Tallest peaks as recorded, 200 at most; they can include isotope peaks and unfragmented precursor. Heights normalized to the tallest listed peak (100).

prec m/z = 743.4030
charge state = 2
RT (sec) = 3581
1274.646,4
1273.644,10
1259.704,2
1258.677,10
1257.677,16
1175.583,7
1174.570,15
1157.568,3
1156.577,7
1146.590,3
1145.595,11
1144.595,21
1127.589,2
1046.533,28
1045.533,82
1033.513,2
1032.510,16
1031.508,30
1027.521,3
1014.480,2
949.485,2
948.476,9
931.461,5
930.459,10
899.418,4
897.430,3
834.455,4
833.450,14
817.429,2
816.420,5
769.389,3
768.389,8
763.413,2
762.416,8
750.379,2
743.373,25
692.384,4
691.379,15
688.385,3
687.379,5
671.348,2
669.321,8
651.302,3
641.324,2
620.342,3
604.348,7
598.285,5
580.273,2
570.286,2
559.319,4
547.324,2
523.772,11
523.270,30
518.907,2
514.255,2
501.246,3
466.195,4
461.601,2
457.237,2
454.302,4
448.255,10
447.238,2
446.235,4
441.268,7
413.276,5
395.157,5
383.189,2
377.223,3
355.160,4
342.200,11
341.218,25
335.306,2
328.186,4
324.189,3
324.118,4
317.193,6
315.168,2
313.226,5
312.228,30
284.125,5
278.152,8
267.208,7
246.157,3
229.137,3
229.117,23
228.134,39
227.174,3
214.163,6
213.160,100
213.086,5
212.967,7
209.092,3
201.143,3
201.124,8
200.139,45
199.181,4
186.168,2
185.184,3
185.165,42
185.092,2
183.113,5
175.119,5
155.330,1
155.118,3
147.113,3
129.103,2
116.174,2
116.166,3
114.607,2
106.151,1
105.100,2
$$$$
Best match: VLVEPDAASGVAVMK (firm)
Molecular formula: C65H112N16O21S
Theoretical neutral mass: 1484.7909 Da
Precursor error: +0.4 ppm
Intensity explained: 57%
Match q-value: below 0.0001
Order taken from the database: V1-L2
Annotation: 147.113 y1; 278.152 y2; 377.223 y3; 448.255 y4; 547.324 y5; 604.348 y6; 691.379 y7; 762.416 y8; 833.450 y9; 948.476 y10; 1045.533 y11; 523.270 y11^2; 1174.570 y12; 1273.644 y13; 213.160 b2; 312.228 b3; 441.268 b4; 129.103 y1-18; 816.420 y9-17; 930.459 y10-18; 1027.521 y11-18; 1156.577 y12-18; 185.165 a2; 413.276 a4; 185.092 PD-28 internal; 201.124 VE-28 internal; 213.086 PD internal; 229.117 VE internal; 284.125 PDA internal; 315.168 ASGV internal; 324.189 LVE-18 internal; 342.200 LVE internal; 355.160 PDAA internal; 186.168 a2 13C; 214.163 b2 13C; 523.772 y11^2 13C; 692.384 y7 13C; 817.429 y9-17 13C; 834.455 y9 13C; 931.461 y10-18 13C; 949.485 y10 13C; 1046.533 y11 13C; 1175.583 y12 13C; 1274.646 y13 13C
Likely interfering peptide: NILLTNEQLEAAR, charge 2, m/z 742.91; its peaks: 175.119 y1; 228.134 b2; 246.157 y2; 317.193 y3; 341.218 b3; 446.235 y4; 454.302 b4; 559.319 y5; 687.379 y6; 1031.508 y9; 1144.595 y10; 1257.677 y11

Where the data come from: The sample under study is from Bos taurus. The sample: strain: German Holstein; material: kidney cortex and medulla; medium: total mixed ration, 15% crude protein. The digesting enzyme was trypsin. Acquisition was done on Q Exactive HF.